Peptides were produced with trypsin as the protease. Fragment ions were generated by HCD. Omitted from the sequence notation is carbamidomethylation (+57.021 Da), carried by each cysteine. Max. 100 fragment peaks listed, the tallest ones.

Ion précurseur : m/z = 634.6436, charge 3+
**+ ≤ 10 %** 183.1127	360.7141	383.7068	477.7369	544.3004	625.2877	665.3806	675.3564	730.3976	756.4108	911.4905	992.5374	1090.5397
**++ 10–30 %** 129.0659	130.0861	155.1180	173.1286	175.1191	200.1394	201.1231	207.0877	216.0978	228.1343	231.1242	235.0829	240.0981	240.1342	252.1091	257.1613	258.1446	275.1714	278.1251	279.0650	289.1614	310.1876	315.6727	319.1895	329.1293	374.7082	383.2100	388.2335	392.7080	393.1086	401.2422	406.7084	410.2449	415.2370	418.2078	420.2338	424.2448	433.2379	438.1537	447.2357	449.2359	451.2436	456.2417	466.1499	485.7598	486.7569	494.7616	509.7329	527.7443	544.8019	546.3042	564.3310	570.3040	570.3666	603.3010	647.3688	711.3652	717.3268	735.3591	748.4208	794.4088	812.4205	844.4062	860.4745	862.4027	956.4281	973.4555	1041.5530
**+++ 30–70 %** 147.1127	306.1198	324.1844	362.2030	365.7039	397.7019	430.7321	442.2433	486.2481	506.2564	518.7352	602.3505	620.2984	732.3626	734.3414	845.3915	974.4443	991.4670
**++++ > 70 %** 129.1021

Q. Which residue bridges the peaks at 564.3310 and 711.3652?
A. The residue matching the gap of 147.0342 is methionine (M) with oxidation, residue mass 147.0354.

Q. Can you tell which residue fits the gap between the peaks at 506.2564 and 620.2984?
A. The gap amounts to 114.0420; the matching residue is asparagine (N) at residue mass 114.0429.

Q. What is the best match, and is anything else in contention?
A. AKHNLM[Oxidation]TVEQNNGSSQK (firm)

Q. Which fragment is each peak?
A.
129.1021: y1-H2O
130.0861: y1-NH3
147.1127: y1
183.1127: b2-NH3
200.1394: b2
257.1613: y2-H2O
258.1446: y2-NH3
275.1714: y2
319.1895: b3-H2O
362.2030: y3
397.7019: b7-H2O 2+
406.7084: b7 2+
447.2357: b8-H2O 2+
449.2359: y4
451.2436: b4
456.2417: b8 2+
506.2564: y5
564.3310: b5
620.2984: y6
711.3652: b6
734.3414: y7
862.4027: y8

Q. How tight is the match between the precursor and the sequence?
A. Against the calculated m/z of 634.6427, the error is +1.5 ppm.

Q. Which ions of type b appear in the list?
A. b2, b4, b5, b6, b7 and b8.